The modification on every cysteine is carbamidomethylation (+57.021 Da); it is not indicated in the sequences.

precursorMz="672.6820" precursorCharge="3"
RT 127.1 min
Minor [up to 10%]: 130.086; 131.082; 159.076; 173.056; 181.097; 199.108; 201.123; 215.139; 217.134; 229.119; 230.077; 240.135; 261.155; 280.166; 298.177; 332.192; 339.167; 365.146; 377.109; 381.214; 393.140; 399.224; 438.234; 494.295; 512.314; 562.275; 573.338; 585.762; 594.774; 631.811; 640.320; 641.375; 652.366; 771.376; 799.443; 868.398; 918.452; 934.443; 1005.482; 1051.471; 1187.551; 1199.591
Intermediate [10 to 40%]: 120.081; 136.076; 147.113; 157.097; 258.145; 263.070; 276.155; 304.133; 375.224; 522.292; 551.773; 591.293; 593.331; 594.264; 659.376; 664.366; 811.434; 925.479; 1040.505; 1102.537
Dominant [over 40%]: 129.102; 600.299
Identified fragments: 600.299 = y11++, 129.102 = y1-H2O+, 120.081 = immonium F, 1102.537 = y10+, 147.113 = y1+, 659.376 = internal PTVTLF, 591.293 = y11-H2O++, 551.773 = y10++, 1199.591 = y11+, 280.166 = internal PTV-H2O, 1005.482 = y9+, 261.155 = y2+, 159.076 = b2+, 130.086 = y1-NH3+, 652.366 = b7-H2O+, 332.192 = y3+, 918.452 = y8+, 438.234 = b5-H2O+, 131.082 = y2++, 298.177 = internal PTV, 573.338 = y5+, 399.224 = internal PTVT, 339.167 = b4-H2O+
Best hit: ASPTVTLFPPSSEELQANK
Certainty: moderate
Runners-up: ATPSVTLFPPSSEELQANK (very weak)
More than one peptide fits the precursor and some of the fragments.

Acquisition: The sample was obtained from Macaca mulatta. Experimental condition: material: cerebrospinal fluid. Digestion of the proteins employed trypsin. Mass spectrometer Q Exactive, fragmentation HCD.